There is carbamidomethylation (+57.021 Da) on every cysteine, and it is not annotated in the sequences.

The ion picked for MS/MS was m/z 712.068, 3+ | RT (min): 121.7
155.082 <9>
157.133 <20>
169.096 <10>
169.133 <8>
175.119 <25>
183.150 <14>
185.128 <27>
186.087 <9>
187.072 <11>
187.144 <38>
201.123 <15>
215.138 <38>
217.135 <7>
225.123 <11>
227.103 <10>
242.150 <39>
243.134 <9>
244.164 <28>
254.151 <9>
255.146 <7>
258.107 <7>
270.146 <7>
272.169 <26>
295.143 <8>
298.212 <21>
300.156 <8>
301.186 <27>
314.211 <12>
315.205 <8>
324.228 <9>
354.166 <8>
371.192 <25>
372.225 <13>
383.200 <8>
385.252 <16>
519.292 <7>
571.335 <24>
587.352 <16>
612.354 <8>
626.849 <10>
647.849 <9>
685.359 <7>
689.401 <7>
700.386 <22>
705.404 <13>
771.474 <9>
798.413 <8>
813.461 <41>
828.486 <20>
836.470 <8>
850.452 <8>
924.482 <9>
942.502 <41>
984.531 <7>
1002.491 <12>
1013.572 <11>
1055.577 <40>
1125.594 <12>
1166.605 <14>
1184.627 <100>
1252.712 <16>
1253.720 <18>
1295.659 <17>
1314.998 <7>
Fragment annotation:
y1 +R	175.119
y5	587.352
y7 +AL	771.474
y8 +G	828.486
y10 +GQ	1013.572
y13 +PAA	1252.712
y13^2+	626.849
b2 +AL	185.128
b3 +I	298.212
a2	157.133
y13 isotope	1253.720
Assignment: ALIAPESSLPAAGQGALGIEIR, probability 90%
Modifications: none; Formula: C94H160N26O30; Calculated mass: 2133.1794 Da; Matched intensity: 18%; Bonds covered: 8 of 21; Residues the ladder does not order: A1-L2, A4-L9, P10-A12, G13-Q14, A16-L17, G18-I21

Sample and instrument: Sample origin: Cupriavidus metallidurans CH34. Cupriavidus metallidurans CH34 and its plasmid-free derivative AE104 were challenged with a toxic metal mix or starved of metals with EDTA and compared with untreated controls. Label-free bottom-up proteomics measured the proteome changes after 3 hours (1.5 cell duplications), in soluble and membrane fractions. The sample: medium: Tris-buffered mineral salt medium with sodium gluconate. Enzyme used for proteolysis: trypsin. Measured on Orbitrap Exploris 480 (HCD).